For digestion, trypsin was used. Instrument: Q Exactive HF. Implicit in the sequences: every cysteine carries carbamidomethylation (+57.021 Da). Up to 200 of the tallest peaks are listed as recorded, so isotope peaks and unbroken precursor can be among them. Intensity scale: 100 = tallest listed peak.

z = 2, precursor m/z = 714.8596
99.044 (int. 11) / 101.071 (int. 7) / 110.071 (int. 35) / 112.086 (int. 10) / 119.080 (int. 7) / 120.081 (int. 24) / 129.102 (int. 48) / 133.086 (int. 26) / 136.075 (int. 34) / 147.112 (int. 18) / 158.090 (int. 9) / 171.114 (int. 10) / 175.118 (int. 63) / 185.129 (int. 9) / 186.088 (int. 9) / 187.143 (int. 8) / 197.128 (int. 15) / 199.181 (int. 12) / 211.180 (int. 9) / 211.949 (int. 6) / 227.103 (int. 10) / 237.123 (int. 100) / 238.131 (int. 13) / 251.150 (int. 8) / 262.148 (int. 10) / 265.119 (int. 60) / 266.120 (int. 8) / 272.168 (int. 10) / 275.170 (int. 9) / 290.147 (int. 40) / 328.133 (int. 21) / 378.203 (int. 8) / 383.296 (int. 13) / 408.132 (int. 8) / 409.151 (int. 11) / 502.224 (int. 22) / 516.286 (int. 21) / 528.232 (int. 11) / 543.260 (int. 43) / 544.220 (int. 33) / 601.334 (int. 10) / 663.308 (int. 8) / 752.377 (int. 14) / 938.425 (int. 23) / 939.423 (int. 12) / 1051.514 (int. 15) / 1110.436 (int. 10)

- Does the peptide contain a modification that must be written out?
  None to report.

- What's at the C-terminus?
  R (arginine).

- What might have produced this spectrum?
  TYIIGELHPDDR
Certainty: very high, 99%

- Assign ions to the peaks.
  110.071 = imm H | 112.086 = imm R-NH3 | 136.075 = imm Y | 158.090 = y(1)-NH3 | 171.114 = int(IG) | 175.118 = y(1) | 237.123 = a(2) | 251.150 = int(LH) | 265.119 = b(2) | 266.120 = b(2) isotope | 290.147 = y(2) | 378.203 = b(3) | 502.224 = y(4) | 752.377 = y(6) | 938.425 = y(8) | 939.423 = y(8) isotope | 1051.514 = y(9)